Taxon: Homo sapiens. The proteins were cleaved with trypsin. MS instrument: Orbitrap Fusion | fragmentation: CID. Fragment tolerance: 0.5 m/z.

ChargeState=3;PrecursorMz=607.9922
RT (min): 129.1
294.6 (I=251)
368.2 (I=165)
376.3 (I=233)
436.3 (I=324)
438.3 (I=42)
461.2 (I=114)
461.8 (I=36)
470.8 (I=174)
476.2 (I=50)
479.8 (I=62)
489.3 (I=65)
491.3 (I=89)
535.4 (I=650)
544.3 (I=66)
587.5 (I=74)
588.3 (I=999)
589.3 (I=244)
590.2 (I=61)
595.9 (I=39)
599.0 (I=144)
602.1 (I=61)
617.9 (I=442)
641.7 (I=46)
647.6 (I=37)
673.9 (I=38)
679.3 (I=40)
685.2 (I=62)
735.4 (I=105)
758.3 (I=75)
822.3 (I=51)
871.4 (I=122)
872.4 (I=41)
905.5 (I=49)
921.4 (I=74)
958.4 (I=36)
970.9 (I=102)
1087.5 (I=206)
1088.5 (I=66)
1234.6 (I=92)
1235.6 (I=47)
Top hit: (tmt)-ANDDLLSEFPDK(tmt) (almost certain)
Elemental formula: C75[13C]8H130N16[15N]2O27
Calculated monoisotopic mass: 1820.9562 Da
Precursor error: -0.8 ppm
Bond coverage: 7 of 11
Observed mass: 1820.955 Da
Order not fixed by the main ion series: A1-L5
Peak assignments:
294.6 y3^2+
368.2 y4^2+
376.3 y1
436.3 b6^2+
470.8 b7-18^2+
476.2 y6^2+
479.8 b7^2+
491.3 y2
535.4 b8-18^2+
544.3 b8^2+
588.3 y3
602.1 prec-18^3+
617.9 b9^2+
735.4 y4
758.3 b5
871.4 b6
872.4 b6 M+1
958.4 b7
1087.5 b8
1088.5 b8 M+1
1234.6 b9
1235.6 b9 M+1